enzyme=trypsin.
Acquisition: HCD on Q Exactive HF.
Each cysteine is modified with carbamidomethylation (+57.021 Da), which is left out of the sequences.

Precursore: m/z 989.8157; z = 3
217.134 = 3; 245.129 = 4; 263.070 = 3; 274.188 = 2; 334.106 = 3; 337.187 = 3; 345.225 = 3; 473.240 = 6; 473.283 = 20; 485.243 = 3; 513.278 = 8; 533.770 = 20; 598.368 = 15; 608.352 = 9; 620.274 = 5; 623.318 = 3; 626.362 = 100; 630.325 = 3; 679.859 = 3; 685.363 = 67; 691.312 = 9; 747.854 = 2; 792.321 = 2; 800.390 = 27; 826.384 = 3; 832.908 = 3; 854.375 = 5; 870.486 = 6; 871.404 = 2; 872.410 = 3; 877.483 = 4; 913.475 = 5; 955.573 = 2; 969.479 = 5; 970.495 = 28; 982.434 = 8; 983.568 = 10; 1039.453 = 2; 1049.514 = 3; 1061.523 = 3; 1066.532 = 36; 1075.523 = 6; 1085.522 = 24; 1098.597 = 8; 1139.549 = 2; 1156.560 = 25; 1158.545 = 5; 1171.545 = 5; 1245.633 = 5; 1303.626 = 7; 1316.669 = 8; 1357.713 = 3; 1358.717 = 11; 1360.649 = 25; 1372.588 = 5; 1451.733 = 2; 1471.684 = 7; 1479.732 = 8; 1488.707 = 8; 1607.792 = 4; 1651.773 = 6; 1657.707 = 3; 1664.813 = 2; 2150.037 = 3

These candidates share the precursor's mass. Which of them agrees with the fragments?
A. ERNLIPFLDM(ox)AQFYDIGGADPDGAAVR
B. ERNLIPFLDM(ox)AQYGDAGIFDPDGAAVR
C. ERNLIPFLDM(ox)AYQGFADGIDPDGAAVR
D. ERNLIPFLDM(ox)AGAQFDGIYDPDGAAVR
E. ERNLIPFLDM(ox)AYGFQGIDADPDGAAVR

Candidate C.

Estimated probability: 0.99
Interpreted peaks: 274.19 = y2; 345.23 = y3; 473.28 = y5; 685.36 = y7; 800.39 = y8; 913.48 = y9; 970.50 = y10; 1085.52 = y11; 1156.56 = y12; 1303.63 = y13; 1360.65 = y14; 1488.71 = y15; 1651.77 = y16; 826.38 = y16^2; 1171.55 = y22^2; 513.28 = b4; 626.36 = b5; 870.49 = b7; 983.57 = b8; 1098.60 = b9; 1245.63 = b10; 623.32 = b10^2; 1316.67 = b11; 1479.73 = b12; 1607.79 = b13; 1664.81 = b14; 832.91 = b14^2; 1471.68 = y15-NH3; 1139.55 = y22-CH4SO^2; 608.35 = b5-H2O; 2150.04 = b19-H2O; 1075.52 = b19-H2O^2; 598.37 = a5; 955.57 = a8; 1451.73 = a12; 217.13 = int PF-CO; 245.13 = int PF; 263.07 = int DM(ox); 334.11 = int DM(ox)A; 473.24 = int PFLD; 620.27 = int PFLDM(ox); 691.31 = int PFLDM(ox)A